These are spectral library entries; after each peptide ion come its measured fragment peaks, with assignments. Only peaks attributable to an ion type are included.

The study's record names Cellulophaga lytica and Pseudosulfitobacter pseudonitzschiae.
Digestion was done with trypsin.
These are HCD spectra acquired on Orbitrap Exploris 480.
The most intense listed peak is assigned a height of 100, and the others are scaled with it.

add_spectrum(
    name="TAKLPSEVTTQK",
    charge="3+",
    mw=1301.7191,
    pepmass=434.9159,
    mz=[101.071,102.055,129.102,130.086,145.097,147.113,173.092,257.161,258.145,275.172,301.187,376.219,396.261,414.277,477.266,565.815,576.334,705.382,727.407,889.461],
    relInt=[29,15,100,28,83,53,35,9,14,18,9,17,10,26,42,12,26,11,20,23],
    assignment=["immonium Q","immonium E","y1-H2O","y1-NH3","a2","y1","b2","y2-H2O","y2-NH3","y2","b3","y3","b4-H2O","b4","y4","y10^2+","y5","y6","b7","y8"]
)
How sure: 99%

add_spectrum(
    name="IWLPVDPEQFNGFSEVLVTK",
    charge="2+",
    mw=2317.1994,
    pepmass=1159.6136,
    mz=[120.081,129.103,169.133,197.129,227.105,248.162,272.177,300.171,312.156,347.231,413.257,425.238,460.314,470.192,559.387,666.316,775.460,797.913,855.436,944.973,953.486,979.542,1010.023,1093.592,1240.658,1368.724,1594.821,1709.856,1905.971],
    relInt=[4,6,7,6,5,16,15,77,43,12,15,14,10,8,5,6,6,23,7,6,100,9,27,9,17,6,48,11,17],
    assignment=["immonium F","y1-H2O","PV-CO internal","PV internal","PE internal","y2","a2","b2","PVD internal","y3","b3","LPVD internal","y4","DPEQ internal","y5","PVDPEQ internal","y7","y14^2+","y15^2+","y17-NH3^2+","y17^2+","y9","y18^2+","y10","y11","y12","y14","y15","y17"]
)
How sure: 99%

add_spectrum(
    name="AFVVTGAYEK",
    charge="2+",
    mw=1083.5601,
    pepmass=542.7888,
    mz=[102.055,120.081,129.102,130.086,136.076,147.114,171.149,191.118,199.144,201.124,219.113,219.149,230.113,247.143,258.144,276.155,292.130,293.116,318.181,329.182,389.258,393.177,417.250,424.733,439.220,492.245,510.257,567.278,650.315,668.325,749.385,767.394,848.453,866.462,1013.534],
    relInt=[2,45,6,2,9,6,16,86,8,2,90,5,5,5,6,10,3,3,33,4,2,6,3,3,17,4,6,32,2,95,6,100,4,72,2],
    assignment=["immonium E","immonium F","y1-H2O","y1-NH3","immonium Y","y1","VV-CO internal","a2","VV internal","VT internal","b2","FV-CO internal","TGA internal","FV internal","y2-H2O","y2","GAY internal","YE internal","b3","VTGA internal","a4","TGAY internal","b4","y8-H2O^2+","y3","y4-H2O","y4","y5","y6-H2O","y6","y7-H2O","y7","y8-H2O","y8","y9"]
)
How sure: 99%

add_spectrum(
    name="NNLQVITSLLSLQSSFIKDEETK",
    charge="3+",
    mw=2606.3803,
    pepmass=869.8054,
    mz=[120.081,129.103,212.068,228.135,229.093,242.151,248.161,325.150,342.176,453.210,470.231,552.274,569.310,749.371,812.934,813.429,912.982,963.504,1009.512,1020.059,1069.583,1096.542,1125.111,1133.621,1183.588,1190.143,1311.643,1424.729,1511.777,1624.834],
    relInt=[26,19,31,15,100,14,27,18,66,32,27,21,21,29,13,16,30,52,21,67,43,18,22,31,30,21,17,12,30,14],
    assignment=["immonium F","y1-H2O","b2-NH3","NL internal","b2","LQ internal","y2","b3-NH3","b3","b4-NH3","b4","b5-NH3","b5","y6","y14^2+","y14^2+ isotope","y16^2+","y17^2+","y8","y18^2+","y19^2+","y9","y20-NH3^2+","y20^2+","y10","y21^2+","y11","y12","y13","y14"]
)
How sure: 99%

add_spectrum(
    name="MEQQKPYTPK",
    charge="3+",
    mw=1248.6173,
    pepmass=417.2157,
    mz=[101.071,102.055,104.053,129.102,130.086,136.076,147.113,226.156,233.096,244.166,261.090,303.170,345.214,486.272,486.766,550.791,559.796,587.314,605.331,733.422],
    relInt=[11,9,46,100,22,11,44,7,20,34,9,10,8,22,21,23,24,7,44,9],
    assignment=["immonium Q","immonium E","immonium M","y1-H2O","y1-NH3","immonium Y","y1","y2-H2O","a2","y2","b2","y5^2+","y3","y8-H2O^2+","y8-NH3^2+","y9-H2O^2+","y9^2+","y5-H2O","y5","y6"]
)
How sure: 99%